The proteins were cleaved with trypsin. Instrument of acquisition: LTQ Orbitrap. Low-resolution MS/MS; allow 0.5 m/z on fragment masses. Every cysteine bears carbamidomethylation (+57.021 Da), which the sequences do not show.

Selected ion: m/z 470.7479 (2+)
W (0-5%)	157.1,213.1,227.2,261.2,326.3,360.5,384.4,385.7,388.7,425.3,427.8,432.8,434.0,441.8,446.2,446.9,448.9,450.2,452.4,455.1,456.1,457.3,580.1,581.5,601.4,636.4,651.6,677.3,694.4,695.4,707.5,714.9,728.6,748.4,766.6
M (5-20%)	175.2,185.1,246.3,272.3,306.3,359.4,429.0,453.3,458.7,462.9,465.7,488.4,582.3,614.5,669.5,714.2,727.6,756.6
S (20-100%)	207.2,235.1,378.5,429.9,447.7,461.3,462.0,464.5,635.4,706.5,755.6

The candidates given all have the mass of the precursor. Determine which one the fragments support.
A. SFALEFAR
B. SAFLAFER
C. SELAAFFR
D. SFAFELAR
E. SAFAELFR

D. Looking at matched b and y ions, we get 9 for A, 5 for B, 3 for C, 12 for D and 4 for E.

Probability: 0.99
Peaks accounted for: 175.2 is y1 | 246.3 is y2 | 359.4 is y3 | 488.4 is y4 | 635.4 is y5 | 706.5 is y6 | 235.1 is b2 | 306.3 is b3 | 453.3 is b4 | 582.3 is b5 | 695.4 is b6 | 766.6 is b7 | 748.4 is b7-18 | 207.2 is a2 | 461.3 is p-18(2+) | 360.5 is y3 13C | 636.4 is y5 13C | 707.5 is y6 13C